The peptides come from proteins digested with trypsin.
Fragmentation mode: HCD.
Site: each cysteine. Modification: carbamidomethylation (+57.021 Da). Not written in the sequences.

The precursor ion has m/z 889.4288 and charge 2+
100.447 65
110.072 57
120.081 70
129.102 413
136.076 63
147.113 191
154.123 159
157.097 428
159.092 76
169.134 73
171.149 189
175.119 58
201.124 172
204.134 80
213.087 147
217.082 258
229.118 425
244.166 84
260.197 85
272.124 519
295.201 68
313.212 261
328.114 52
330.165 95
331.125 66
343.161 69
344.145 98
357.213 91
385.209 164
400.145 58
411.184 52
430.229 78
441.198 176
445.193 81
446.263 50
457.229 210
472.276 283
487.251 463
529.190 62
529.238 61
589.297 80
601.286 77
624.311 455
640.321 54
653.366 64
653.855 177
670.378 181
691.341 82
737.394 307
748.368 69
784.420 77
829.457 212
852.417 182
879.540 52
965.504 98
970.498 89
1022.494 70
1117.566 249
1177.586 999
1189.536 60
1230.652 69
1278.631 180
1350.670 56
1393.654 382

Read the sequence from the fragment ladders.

Precursor m/z 889.4288 at 2+ works out to 1776.843 Da neutral mass.

Starting from water plus a proton (19.018), the y series reads from the C-terminus:
y1 147.113: +128.095 = K
y2 204.134: +57.021 = G
y4 430.229: +226.095 = a mass that would fit E + P
y5 487.251: +57.022 = G
y6 624.311: +137.060 = H
y7 737.394: +113.083 = L/I
y8 852.417: +115.023 = D
y9 965.504: +113.087 = L/I
y11 1177.586: +212.082 = a mass that would fit D + P
y12 1278.631: +101.045 = T
y13 1393.654: +115.023 = D
Step from the last y ion to MH+: 384.20 = an unresolved gap

b ions in order from the N-terminus, measured from a proton (1.007):
b 157.097: +156.090 = a mass that would fit R, or G + V
b 272.124: +115.027 = D
b 385.209: +113.085 = L/I
b 601.286: +216.077 = a mass that would fit D + T, or E + S

These steps get as far as [156.090 Da]DLDT[212.082 Da]LDLHG[226.095 Da]GK, leaving the gaps open. I and L are not distinguished.

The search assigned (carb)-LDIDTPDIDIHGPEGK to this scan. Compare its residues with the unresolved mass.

156.090: (carb)-L, 156.090 by calculation
212.082: PD, 212.080 by calculation
226.095: PE, 226.095 by calculation
The peptide's calculated mass is 1776.853 Da.

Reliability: 85%
Interpreted peaks:
* 110.072 = Imm-H
* 129.102 = a1
* 147.113 = y1
* 157.097 = b1
* 201.124 = int(DI-28)
* 204.134 = y2
* 213.087 = int(PD)
* 217.082 = int(DT)
* 229.118 = int(DI)
* 272.124 = b2
* 330.165 = int(IDT)
* 344.145 = int(DID)
* 357.213 = a3
* 385.209 = b3
* 430.229 = y4
* 441.198 = int(PDID)
* 445.193 = int(DIDT)
* 457.229 = int(DIDI)
* 487.251 = y5
* 589.297 = y11(2+)
* 601.286 = b5
* 624.311 = y6
* 691.341 = int(PDIDIH)
* 737.394 = y7
* 852.417 = y8
* 965.504 = y9
* 1177.586 = y11
* 1278.631 = y12
* 1393.654 = y13